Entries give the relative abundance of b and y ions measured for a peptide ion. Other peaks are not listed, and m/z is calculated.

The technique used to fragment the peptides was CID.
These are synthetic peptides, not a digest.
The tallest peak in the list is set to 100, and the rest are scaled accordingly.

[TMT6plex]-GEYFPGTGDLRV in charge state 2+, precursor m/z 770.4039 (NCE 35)
416.234: 22.0 b2
559.320: 1.0 y5
579.298: 33.0 b3
660.367: 1.0 y6
711.864: 11.0 b11 2+
717.389: 2.0 y7
726.366: 59.0 b4
814.442: 30.0 y8
823.419: 2.0 b5
880.440: 5.0 b6
961.510: 10.0 y9
981.488: 6.0 b7
1038.509: 3.0 b8
1124.573: 15.0 y10
1153.536: 100.0 b9
1253.616: 2.0 y11
1266.620: 5.0 b10

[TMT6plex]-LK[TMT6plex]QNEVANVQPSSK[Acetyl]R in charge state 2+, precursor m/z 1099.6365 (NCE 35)
343.254: 3.0 b1
345.224: 2.0 y2
432.257: 5.0 y3
519.289: 5.0 y4
564.312: 2.0 y10 2+
616.341: 100.0 y5
621.385: 7.0 b7 2+
678.406: 25.0 b8 2+
685.855: 3.0 y12 2+
700.512: 33.0 b2
727.940: 38.0 b9 2+
744.400: 30.0 y6
791.969: 23.0 b10 2+
828.571: 25.0 b3
840.496: 2.0 b11 2+
843.468: 25.0 y7
884.012: 2.0 b12 2+
927.528: 3.0 b13 2+
928.513: 52.0 y14 2+
942.614: 40.0 b4
957.511: 41.0 y8
1012.581: 36.0 b14 2+
1028.548: 55.0 y9
1071.656: 70.0 b5
1127.617: 51.0 y10
1170.725: 54.0 b6
1241.762: 41.0 b7
1256.659: 19.0 y11
1355.805: 50.0 b8
1370.702: 28.0 y12
1454.873: 54.0 b9
1498.761: 19.0 y13
1582.932: 86.0 b10
1767.016: 3.0 b12
1854.049: 3.0 b13
1856.019: 10.0 y14

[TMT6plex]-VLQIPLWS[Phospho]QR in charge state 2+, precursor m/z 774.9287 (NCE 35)
303.178: 17.0 y2
329.239: 25.0 b1
433.700: 1.0 y6 2+
442.323: 20.0 b2
470.176: 5.0 y3
490.242: 82.0 y7 2+
554.271: 2.0 y8 2+
570.381: 45.0 b3
610.813: 2.0 y9 2+
656.255: 5.0 y4
683.465: 100.0 b4
769.339: 2.0 y5
780.518: 2.0 b5
866.392: 51.0 y6
893.602: 20.0 b6
979.476: 8.0 y7
1079.682: 14.0 b7
1220.619: 9.0 y9
1374.738: 1.0 b9

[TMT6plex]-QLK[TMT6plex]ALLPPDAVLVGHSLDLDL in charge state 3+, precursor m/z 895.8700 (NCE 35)
358.229: 1.3 b1
414.789: 6.3 b3 2+
450.308: 13.9 b4 2+
471.313: 1.3 b2
506.850: 44.3 b5 2+
541.298: 1.3 y10 2+
563.392: 100.0 b6 2+
611.918: 6.3 b7 2+
675.356: 1.3 y6
717.958: 22.8 b9 2+
732.391: 17.7 y14 2+
753.476: 11.4 b10 2+
780.917: 29.1 y15 2+
803.011: 25.3 b11 2+
812.415: 5.1 y7
828.571: 3.8 b3
837.459: 3.8 y16 2+
859.553: 24.0 b12 2+
869.436: 17.7 y8
909.087: 17.7 b13 2+
937.598: 13.9 b14 2+
968.505: 7.6 y9
1006.127: 5.1 b15 2+
1012.692: 6.3 b5
1049.643: 3.8 b16 2+
1081.589: 6.3 y10
1106.185: 1.3 b17 2+
1125.776: 44.3 b6
1163.699: 6.3 b18 2+
1164.691: 2.5 y20 2+
1180.657: 1.3 y11
1220.241: 7.6 b19 2+
1251.694: 7.6 y12
1463.774: 3.8 y14
1560.827: 30.4 y15
1673.911: 2.5 y16